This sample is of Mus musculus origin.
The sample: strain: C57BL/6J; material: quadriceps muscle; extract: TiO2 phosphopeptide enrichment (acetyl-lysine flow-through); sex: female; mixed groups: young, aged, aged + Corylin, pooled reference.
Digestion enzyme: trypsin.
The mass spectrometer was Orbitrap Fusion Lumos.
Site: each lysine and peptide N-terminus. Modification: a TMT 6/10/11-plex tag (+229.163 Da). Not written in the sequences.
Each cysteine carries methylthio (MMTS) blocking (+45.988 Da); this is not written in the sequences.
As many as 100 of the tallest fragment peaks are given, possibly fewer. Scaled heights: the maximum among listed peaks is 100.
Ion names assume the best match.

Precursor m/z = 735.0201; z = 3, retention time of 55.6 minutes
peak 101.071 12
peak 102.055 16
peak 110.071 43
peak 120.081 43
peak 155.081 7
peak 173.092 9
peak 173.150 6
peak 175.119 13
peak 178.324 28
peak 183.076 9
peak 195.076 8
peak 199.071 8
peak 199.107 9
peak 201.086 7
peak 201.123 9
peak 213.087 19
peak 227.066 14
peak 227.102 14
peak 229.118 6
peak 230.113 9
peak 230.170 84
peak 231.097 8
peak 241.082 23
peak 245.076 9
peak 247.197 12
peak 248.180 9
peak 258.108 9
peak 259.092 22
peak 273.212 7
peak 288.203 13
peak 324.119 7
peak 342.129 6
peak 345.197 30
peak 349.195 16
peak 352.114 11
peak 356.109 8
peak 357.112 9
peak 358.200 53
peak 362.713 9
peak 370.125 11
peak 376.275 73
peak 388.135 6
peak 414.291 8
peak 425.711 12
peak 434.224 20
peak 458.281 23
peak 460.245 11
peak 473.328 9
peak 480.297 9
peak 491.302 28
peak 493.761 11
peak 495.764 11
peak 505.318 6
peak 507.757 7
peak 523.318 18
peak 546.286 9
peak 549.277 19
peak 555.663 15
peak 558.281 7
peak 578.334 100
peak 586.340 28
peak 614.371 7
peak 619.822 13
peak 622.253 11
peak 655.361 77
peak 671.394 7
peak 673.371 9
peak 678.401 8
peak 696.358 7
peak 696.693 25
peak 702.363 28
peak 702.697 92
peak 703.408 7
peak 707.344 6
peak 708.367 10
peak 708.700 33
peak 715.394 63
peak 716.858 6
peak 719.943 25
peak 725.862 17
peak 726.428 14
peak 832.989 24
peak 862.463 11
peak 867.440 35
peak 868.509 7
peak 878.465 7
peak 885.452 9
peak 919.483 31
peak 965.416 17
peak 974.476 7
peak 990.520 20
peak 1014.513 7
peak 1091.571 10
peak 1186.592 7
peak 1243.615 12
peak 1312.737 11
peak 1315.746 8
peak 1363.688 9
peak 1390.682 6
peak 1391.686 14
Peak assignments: 376.275 (y1), 491.302 (y2), 578.334 (y3), 715.394 (y4), 358.200 (y4++), 862.463 (y5), 919.483 (y6), 460.245 (y6++), 990.520 (y7), 495.764 (y7++), 1091.571 (y8), 546.286 (y8++), 619.822 (y9++), 725.862 (y11++), 345.197 (b1), 458.281 (b2), 586.340 (b3), 965.416 (b6), 349.195 (y4-H2O++), 716.858 (y11-H2O++), 655.361 (b4-H3PO4), 867.440 (b6-H3PO4), 1014.513 (b7-H3PO4), 1186.592 (b9-H3PO4), 1243.615 (b10-H3PO4), 1390.682 (b11-H3PO4), 702.363 (prec-H3PO4+++), 155.081 (int TA-H2O), 173.092 (int TA), 213.087 (int PD), 230.113 (int TAG), 101.071 (immonium Q), 110.071 (immonium H), 120.081 (immonium F), 230.170 (cleaved tag)
First choice: DLQS[Phospho]PDFTAGFHSDK
Probability: 99%
Modified residues: phosphorylation on S4 | Precursor mass error: -0.7 ppm | Matched intensity: 54% | Bonds covered: 13 of 14 | Protein: Inhibitor of Bruton tyrosine kinase (Ibtk, Q6ZPR6) | Position in protein: 1043-1057 | Residues whose order the peaks leave open: P5-D6